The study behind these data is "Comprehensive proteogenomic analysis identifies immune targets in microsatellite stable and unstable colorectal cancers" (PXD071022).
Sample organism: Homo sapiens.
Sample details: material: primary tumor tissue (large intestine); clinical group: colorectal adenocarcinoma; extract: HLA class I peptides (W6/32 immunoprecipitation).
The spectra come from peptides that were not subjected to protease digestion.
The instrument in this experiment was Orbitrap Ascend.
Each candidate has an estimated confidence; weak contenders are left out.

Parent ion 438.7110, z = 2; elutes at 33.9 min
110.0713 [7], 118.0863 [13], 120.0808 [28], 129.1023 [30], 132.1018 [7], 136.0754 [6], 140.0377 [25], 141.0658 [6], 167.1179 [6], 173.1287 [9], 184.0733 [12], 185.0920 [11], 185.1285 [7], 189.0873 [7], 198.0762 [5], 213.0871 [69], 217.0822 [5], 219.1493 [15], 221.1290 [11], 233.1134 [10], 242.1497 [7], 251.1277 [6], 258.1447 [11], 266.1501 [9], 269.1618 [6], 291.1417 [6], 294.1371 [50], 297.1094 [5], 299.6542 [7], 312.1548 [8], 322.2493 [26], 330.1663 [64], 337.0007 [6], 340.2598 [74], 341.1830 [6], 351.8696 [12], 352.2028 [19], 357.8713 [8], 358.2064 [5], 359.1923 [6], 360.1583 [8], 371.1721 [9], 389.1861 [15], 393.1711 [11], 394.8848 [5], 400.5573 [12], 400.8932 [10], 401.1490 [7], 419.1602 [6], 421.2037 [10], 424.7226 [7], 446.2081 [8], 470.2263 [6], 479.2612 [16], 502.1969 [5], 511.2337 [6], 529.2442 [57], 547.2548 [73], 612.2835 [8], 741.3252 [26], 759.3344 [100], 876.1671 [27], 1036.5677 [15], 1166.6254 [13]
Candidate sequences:
#1 KEMGTPDV [99%]
Modified residues: none
Calculated mass: 875.4059 Da
Matched intensity: 37%
Observed mass: 875.407 Da
Marked peaks: 118.0863 = y1 | 233.1134 = y2 | 258.1447 = b2 | 312.1548 = y3-18 | 330.1663 = y3 | 371.1721 = b3-18 | 389.1861 = b3 | 419.1602 = EMGT internal | 446.2081 = b4 | 470.2263 = y5-18 | 529.2442 = b5-18 | 547.2548 = b5 | 741.3252 = b7-18 | 759.3344 = b7